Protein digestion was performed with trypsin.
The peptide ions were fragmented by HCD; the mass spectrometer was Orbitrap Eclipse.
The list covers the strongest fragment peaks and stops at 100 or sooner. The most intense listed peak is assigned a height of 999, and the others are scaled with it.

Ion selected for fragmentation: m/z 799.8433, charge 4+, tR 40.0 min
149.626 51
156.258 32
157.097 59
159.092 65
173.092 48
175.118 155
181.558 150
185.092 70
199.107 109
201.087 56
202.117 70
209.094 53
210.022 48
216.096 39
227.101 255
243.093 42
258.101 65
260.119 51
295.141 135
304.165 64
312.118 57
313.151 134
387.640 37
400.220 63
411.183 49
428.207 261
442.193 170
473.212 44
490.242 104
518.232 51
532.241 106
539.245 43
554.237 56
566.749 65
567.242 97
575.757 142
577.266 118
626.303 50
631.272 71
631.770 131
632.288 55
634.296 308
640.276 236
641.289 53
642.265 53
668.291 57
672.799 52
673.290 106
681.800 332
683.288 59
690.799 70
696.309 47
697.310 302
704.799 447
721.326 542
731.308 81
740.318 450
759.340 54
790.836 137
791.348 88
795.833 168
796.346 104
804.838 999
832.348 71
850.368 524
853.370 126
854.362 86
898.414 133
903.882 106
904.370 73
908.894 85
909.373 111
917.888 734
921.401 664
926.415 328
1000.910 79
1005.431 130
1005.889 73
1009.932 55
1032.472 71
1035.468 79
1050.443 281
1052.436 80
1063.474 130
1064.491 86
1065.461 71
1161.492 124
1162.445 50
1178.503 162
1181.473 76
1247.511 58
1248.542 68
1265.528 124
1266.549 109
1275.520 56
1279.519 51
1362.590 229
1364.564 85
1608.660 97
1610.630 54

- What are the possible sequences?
  RCPAPGDTQHSEEAEPEPSQEAESGSWER
ID confidence: confident, 99%

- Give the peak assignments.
  157.10  int PS-28
159.09  immonium W
173.09  int EA-28
175.12  y1
185.09  int PS
199.11  int EP-28
201.09  int EA
209.09  int EP-18
216.10  int SQ
227.10  int EP
243.09  b2-17
260.12  b2
295.14  int PSQ-18
304.17  y2
313.15  int PSQ
411.18  b4-17
428.21  b4
442.19  int EPSQ
473.21  y3-17
490.24  y3
532.24  b10(2+)
539.25  int PEPSQ
566.75  b11-18(2+)
567.24  b11-17(2+)
575.76  b11(2+)
577.27  y4
631.27  b12-18(2+)
631.77  b12-17(2+)
634.30  y5
640.28  b12(2+)
668.29  int PEPSQE
672.80  y12-18(2+)
673.29  y12-17(2+)
681.80  y12(2+)
697.31  b7
704.80  b13(2+)
721.33  y6
731.31  b14-18(2+)
740.32  b14(2+)
795.83  b15-18(2+)
804.84  b15(2+)
832.35  y7-18
850.37  y7
853.37  b16(2+)
898.41  a9
904.37  y8-17
917.89  b17(2+)
921.40  y8
926.42  b9
1009.93  b19(2+)
1050.44  y9
1063.47  b10
1161.49  y10-17
1178.50  y10
1265.53  y11
1362.59  y12
1608.66  b15

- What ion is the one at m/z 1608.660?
  m/z 1608.660 corresponds to b15, i.e. the first 15 residues (RCPAPGDTQHSEEAE), charge 1+.

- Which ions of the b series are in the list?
  b2, b4, b7, b9, b10, b11, b12, b13, b14, b15, b16, b17 and b19.